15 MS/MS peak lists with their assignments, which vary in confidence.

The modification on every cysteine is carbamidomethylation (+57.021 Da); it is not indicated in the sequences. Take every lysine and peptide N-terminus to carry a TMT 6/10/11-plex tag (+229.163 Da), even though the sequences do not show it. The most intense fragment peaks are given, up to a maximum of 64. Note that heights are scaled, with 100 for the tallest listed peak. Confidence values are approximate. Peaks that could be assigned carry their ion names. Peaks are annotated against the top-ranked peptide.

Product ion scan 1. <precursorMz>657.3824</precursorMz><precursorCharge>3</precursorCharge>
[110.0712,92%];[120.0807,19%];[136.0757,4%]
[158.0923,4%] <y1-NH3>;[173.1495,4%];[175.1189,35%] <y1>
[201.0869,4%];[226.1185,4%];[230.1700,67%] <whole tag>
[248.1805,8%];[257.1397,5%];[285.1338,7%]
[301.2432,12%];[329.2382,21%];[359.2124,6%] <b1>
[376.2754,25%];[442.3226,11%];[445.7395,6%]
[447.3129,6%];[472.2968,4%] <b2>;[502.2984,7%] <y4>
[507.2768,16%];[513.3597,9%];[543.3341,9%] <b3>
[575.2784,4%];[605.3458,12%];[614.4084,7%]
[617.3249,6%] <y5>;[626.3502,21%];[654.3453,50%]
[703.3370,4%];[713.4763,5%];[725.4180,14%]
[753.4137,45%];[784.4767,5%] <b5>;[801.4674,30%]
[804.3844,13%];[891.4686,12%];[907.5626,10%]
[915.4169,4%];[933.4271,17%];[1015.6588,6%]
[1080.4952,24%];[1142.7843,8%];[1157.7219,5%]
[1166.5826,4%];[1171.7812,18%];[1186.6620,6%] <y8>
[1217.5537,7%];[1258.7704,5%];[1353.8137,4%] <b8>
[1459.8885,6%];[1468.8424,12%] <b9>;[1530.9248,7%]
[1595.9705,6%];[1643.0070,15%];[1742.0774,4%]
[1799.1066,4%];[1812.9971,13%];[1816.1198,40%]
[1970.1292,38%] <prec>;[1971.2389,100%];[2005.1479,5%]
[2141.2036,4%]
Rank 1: ELALQPKDDIVDR
Confidence in the match: probable, 90%

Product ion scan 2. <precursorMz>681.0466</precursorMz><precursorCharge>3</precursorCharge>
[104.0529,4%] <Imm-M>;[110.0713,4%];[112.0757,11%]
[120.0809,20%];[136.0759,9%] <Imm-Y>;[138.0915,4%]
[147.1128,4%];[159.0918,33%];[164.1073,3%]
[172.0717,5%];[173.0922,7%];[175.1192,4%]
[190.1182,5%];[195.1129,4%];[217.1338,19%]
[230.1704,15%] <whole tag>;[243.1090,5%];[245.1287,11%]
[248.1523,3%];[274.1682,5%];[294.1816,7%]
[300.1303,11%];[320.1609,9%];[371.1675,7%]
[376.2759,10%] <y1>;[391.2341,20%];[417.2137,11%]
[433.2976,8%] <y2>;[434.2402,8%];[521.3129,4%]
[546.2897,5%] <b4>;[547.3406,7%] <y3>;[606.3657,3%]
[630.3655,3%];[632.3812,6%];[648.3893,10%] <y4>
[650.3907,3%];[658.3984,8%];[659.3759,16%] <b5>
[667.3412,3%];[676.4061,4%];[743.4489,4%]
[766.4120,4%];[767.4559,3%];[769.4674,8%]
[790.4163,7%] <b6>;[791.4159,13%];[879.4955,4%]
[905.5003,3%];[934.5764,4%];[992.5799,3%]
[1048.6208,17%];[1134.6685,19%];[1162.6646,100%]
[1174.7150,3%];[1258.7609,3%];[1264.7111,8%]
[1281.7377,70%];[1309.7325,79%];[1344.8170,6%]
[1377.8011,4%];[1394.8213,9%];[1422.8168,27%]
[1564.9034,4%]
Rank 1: GAMGIMLVYDITNGK
Confidence in the match: probable, 90%

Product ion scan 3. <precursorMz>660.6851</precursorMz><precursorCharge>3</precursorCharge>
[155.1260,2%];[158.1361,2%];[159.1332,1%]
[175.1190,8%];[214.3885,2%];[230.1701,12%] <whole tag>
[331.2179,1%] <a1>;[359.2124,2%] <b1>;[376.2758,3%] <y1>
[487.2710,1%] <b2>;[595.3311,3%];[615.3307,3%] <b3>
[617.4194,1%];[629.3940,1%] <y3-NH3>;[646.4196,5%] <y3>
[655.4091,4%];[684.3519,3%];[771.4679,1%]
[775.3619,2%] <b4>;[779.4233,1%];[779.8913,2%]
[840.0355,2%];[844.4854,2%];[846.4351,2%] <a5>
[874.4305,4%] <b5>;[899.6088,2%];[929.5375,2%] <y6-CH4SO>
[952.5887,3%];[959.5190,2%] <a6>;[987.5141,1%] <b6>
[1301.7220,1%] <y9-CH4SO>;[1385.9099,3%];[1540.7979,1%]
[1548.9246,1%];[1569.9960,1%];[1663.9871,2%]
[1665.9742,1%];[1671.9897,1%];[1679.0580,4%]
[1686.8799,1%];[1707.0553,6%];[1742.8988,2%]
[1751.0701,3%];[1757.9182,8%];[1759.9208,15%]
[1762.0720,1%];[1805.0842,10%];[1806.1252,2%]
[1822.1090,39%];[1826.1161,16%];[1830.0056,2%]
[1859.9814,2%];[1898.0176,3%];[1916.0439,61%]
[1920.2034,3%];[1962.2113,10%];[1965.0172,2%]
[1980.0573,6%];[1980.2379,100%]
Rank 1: EQQCVIM[+15.9949]AENRK
Confidence in the match: probable, 90%

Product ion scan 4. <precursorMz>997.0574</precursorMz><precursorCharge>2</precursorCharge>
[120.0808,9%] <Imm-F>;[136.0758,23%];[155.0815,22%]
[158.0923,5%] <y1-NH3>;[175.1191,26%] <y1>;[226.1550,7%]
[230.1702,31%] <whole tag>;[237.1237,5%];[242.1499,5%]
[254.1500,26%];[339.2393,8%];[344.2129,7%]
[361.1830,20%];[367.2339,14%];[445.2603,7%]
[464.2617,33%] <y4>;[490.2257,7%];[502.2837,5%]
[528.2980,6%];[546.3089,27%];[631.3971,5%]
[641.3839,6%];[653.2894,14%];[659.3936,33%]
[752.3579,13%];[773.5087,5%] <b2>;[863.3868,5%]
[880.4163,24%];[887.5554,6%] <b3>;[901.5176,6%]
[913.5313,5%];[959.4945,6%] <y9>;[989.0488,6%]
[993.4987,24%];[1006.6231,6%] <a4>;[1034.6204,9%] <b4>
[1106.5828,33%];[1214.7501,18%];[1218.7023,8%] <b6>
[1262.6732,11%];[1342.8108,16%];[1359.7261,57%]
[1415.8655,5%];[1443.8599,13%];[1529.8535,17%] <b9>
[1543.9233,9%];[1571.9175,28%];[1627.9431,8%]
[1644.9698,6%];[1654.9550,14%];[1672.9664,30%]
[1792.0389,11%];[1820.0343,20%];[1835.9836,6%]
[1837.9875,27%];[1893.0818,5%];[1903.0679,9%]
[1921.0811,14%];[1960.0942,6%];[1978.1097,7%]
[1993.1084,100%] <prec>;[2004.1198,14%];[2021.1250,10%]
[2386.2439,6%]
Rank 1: WKNFPSPVDAAFR
Confidence in the match: secure, 99%

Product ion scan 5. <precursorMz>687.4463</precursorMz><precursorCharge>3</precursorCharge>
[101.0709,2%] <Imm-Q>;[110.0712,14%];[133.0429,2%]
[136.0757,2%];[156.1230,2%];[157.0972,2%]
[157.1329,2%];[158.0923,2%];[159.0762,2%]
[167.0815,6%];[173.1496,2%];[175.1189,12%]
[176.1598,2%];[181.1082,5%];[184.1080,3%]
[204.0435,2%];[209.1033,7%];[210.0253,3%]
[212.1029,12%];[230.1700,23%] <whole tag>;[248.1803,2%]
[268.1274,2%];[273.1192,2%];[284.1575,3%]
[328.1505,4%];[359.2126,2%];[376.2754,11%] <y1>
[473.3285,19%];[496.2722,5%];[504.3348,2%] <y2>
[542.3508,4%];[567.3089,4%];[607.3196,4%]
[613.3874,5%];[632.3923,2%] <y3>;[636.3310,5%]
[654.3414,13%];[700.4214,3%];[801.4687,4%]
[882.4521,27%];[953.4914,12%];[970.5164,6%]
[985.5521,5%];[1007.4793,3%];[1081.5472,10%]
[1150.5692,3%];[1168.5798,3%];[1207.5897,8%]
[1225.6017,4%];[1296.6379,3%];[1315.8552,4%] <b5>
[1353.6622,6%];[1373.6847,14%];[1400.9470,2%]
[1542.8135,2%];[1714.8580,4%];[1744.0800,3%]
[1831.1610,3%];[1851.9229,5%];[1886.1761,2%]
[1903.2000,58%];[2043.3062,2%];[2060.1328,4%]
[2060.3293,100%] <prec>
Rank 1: KIEKEIQQK
Confidence in the match: probable, 85%

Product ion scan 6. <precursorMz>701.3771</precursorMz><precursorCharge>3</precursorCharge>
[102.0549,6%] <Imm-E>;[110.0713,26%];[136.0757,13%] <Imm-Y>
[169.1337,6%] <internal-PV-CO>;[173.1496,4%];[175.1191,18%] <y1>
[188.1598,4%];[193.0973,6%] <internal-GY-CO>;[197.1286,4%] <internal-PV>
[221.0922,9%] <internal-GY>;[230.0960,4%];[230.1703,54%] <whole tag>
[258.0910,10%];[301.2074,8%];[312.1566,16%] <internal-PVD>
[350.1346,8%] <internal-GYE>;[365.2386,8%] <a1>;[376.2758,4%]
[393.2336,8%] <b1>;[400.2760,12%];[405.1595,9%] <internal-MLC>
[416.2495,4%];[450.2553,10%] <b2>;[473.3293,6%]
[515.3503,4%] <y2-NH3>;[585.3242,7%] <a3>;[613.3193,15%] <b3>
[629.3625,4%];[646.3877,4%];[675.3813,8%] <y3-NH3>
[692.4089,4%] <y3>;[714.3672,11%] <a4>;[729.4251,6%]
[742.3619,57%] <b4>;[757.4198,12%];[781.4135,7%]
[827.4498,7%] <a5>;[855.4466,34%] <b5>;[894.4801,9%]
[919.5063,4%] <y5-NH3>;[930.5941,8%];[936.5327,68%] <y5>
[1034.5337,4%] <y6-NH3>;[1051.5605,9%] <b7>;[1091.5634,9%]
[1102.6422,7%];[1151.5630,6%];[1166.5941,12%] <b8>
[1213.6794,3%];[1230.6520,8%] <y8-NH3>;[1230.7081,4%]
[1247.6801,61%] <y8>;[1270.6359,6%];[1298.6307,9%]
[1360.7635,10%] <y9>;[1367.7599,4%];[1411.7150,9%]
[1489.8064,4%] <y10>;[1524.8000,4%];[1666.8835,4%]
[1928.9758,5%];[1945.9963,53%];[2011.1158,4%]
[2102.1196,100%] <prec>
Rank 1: YGYEIPVDMLCKR
Confidence in the match: secure, 99%

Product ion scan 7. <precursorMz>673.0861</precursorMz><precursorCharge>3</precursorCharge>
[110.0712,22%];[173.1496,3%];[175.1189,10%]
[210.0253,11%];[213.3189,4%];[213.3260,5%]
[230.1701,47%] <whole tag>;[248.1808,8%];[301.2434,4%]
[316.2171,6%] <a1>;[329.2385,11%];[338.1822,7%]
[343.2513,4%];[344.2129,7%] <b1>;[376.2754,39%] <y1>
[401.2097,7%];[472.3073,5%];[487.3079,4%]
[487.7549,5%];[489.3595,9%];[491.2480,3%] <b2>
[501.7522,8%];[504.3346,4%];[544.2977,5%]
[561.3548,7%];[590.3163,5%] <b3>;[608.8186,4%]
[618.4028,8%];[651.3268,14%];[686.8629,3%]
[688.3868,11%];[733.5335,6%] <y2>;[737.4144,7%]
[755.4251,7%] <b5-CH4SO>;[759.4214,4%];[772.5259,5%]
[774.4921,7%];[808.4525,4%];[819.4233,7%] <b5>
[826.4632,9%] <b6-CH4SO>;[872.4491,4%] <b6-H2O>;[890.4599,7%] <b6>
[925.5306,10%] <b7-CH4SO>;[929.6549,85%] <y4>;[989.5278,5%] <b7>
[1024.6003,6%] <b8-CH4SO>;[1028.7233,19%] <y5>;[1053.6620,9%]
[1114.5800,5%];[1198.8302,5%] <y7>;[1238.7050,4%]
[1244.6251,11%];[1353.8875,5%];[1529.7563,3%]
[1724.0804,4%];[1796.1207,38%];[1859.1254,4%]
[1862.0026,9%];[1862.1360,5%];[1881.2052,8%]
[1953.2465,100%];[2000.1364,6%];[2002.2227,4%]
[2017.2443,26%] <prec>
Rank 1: NM[+15.9949]VQTAVVPVKK
Confidence in the match: secure, 99%

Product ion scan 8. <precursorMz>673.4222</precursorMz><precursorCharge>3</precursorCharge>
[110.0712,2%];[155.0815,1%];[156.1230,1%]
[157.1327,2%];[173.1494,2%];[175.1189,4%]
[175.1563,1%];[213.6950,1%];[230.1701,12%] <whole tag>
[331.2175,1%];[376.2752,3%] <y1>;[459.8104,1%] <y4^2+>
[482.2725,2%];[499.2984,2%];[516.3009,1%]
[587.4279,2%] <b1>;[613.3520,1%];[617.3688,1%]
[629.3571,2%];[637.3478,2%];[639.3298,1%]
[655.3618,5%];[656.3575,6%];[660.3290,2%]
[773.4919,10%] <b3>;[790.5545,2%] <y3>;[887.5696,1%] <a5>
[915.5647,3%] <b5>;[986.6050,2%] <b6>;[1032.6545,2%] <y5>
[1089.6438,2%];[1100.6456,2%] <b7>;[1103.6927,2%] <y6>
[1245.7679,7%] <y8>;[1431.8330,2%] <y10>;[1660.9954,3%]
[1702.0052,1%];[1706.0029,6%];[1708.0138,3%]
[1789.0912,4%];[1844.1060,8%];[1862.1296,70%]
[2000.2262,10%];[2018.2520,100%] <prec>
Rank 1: KADAAANQGKK
Confidence in the match: probable, 90%

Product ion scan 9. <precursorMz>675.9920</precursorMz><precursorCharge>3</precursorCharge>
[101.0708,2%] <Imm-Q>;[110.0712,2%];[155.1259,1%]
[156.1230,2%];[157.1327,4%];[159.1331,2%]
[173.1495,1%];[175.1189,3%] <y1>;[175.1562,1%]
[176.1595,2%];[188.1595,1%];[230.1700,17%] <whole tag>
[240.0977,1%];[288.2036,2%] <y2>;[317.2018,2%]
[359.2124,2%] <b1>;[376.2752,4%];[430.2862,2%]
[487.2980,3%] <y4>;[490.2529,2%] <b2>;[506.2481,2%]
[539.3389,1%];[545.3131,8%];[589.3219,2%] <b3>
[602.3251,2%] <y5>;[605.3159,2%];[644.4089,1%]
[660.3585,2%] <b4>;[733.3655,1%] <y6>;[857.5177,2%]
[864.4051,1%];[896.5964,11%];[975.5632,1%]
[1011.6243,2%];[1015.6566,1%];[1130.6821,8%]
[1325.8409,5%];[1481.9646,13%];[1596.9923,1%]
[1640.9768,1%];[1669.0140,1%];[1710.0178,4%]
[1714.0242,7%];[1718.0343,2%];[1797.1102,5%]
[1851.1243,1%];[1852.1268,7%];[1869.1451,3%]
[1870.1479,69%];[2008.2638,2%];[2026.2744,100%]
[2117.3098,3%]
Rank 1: EMVATQQEM[+15.9949]MDAQLR
Confidence in the match: uncertain, 55%
Alternative assignments: EM[+15.9949]VATQQEMMDAQLR, outside chance, 35%
The peaks do not settle the modification site.

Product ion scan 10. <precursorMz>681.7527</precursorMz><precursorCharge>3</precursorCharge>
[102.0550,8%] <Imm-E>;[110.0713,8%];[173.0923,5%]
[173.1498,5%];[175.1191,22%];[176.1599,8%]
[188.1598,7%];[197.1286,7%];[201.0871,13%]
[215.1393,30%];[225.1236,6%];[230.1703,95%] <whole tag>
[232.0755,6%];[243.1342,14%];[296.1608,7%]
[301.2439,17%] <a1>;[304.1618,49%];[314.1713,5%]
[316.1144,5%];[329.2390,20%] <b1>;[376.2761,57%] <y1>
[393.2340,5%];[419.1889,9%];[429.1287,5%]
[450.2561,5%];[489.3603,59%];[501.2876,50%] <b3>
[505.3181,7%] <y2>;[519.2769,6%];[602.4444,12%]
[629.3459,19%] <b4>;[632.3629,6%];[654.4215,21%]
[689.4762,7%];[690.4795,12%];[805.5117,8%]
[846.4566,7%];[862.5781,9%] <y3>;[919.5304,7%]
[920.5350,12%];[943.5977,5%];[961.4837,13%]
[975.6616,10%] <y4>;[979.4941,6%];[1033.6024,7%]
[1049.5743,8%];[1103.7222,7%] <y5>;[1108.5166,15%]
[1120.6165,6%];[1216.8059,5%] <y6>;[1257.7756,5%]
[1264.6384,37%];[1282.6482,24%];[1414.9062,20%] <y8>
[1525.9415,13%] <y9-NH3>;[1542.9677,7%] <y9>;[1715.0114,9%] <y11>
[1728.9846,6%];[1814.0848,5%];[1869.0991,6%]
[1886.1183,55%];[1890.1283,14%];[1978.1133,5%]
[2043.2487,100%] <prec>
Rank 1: VGDQPTLQLKEK
Confidence in the match: secure, 99%

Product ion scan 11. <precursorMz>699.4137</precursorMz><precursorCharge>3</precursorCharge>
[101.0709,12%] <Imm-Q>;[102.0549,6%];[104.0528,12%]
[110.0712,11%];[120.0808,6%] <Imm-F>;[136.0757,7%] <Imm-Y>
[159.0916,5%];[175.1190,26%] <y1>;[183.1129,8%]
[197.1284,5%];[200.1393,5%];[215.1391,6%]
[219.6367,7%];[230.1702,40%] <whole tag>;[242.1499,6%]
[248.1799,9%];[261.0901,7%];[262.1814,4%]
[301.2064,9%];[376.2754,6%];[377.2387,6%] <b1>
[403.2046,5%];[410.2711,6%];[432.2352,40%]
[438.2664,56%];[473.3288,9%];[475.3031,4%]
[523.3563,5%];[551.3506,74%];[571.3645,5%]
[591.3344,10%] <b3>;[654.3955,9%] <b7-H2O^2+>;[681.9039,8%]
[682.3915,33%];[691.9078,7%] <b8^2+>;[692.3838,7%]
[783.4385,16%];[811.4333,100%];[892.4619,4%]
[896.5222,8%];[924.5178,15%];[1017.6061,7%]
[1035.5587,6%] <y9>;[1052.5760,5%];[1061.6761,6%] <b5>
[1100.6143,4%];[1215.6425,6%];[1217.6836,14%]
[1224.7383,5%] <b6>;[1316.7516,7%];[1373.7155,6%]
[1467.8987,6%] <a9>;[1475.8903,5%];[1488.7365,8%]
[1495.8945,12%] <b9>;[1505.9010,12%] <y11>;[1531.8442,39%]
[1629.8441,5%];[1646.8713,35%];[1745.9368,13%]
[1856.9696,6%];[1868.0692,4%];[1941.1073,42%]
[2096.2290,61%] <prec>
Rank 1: FVDKLYTGLIQGQR
Confidence in the match: probable, 90%

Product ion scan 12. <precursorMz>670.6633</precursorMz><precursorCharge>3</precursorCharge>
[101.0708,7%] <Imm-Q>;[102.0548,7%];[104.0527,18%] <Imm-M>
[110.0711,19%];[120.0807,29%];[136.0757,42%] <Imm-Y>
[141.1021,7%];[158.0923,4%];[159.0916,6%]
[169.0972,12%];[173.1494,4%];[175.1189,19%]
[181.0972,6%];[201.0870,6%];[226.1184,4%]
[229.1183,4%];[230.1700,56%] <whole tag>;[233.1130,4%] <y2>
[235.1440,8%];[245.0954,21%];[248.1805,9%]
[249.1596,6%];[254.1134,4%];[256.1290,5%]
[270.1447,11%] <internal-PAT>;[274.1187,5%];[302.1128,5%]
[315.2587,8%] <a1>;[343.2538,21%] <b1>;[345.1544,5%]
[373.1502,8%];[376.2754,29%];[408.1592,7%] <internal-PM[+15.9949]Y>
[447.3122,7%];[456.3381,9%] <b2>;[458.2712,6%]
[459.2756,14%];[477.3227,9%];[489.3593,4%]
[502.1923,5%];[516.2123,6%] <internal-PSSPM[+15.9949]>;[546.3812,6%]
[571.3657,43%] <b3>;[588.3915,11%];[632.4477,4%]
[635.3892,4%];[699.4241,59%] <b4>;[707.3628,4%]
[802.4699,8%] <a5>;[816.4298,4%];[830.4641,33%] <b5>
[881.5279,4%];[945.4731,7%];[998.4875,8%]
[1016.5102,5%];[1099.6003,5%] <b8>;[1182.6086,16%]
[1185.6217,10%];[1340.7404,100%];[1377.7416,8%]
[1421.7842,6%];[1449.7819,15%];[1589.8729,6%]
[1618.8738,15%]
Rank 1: ILDQMPATPSSPM[+15.9949]YVD
Confidence in the match: probable, 90%

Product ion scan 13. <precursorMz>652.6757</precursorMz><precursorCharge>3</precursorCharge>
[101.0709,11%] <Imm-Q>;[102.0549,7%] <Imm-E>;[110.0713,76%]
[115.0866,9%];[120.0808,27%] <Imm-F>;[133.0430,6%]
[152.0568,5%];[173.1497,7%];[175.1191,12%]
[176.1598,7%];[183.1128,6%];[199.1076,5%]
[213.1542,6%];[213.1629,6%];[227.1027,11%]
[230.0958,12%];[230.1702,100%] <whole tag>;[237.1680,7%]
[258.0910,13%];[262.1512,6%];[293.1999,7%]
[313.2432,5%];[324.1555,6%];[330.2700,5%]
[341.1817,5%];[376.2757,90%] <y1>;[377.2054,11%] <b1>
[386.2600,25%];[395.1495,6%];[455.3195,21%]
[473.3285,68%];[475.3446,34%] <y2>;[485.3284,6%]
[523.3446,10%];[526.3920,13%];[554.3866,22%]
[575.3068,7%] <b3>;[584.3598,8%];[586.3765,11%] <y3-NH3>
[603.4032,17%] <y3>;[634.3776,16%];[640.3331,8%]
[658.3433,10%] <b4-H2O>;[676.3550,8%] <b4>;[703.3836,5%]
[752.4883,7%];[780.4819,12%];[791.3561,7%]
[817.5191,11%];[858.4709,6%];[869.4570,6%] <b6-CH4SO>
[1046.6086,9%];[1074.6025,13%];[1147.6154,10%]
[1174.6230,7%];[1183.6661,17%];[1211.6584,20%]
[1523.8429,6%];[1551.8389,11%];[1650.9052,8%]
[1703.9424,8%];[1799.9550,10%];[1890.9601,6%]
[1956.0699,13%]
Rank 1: M[+15.9949]PTTQETDGFQVK
Confidence in the match: secure, 99%

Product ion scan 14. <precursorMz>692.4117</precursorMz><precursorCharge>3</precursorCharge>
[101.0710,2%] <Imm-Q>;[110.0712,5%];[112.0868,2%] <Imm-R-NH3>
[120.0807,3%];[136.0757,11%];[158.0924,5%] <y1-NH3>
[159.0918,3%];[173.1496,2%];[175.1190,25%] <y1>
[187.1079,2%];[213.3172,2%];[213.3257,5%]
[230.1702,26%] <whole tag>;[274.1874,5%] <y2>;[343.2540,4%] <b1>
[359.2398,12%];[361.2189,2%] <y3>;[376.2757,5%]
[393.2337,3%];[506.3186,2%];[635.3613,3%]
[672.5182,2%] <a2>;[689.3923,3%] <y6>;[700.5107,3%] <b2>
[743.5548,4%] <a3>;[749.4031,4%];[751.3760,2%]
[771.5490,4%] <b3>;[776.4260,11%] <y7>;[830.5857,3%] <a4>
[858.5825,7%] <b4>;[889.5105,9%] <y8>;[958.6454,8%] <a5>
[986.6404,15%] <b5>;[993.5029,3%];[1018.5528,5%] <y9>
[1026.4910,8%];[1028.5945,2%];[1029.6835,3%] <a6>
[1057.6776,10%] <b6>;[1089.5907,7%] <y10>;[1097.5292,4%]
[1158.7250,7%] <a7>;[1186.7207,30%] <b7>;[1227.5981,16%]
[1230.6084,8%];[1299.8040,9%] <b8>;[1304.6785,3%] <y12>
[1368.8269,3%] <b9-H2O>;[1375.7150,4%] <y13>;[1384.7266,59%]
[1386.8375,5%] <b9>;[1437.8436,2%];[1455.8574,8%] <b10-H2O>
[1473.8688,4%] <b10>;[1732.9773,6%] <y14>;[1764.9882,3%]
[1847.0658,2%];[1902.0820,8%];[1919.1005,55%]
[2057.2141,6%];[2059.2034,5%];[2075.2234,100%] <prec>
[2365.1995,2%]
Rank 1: LKASQAEISSLQSVR
Confidence in the match: secure, 99%

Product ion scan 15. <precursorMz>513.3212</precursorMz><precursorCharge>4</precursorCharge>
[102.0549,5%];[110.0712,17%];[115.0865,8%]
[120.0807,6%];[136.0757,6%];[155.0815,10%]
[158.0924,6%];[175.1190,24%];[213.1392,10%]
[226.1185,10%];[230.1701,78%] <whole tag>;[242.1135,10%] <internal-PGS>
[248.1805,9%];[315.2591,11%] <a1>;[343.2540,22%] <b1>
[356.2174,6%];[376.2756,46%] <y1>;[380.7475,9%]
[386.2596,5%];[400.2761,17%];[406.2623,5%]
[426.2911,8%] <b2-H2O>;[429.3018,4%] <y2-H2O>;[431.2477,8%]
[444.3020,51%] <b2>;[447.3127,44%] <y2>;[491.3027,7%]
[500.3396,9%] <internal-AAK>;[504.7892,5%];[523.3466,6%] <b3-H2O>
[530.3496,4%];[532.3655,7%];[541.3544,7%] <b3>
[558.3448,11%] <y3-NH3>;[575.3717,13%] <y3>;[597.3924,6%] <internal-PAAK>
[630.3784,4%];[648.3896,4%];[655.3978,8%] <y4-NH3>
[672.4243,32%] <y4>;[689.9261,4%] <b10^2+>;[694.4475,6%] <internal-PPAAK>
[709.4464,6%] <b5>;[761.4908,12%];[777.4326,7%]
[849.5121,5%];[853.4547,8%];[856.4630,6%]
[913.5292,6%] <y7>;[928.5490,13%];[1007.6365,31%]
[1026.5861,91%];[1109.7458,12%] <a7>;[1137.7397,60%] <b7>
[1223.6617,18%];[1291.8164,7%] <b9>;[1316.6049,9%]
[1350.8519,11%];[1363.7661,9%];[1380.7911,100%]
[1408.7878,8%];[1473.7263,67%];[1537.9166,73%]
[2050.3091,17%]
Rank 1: ITPPAAKPGSPQAK
Confidence in the match: secure, 99%

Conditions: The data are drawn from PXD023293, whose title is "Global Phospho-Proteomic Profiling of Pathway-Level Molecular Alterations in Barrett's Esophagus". Sample origin: Homo sapiens. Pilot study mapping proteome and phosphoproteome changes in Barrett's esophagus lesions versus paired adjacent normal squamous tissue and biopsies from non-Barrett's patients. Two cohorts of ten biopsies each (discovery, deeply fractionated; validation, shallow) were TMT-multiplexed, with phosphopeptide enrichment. The proteins underwent trypsin digestion. MS instrument: Q Exactive HF-X. Note that fragments of known charge are reported as if singly charged.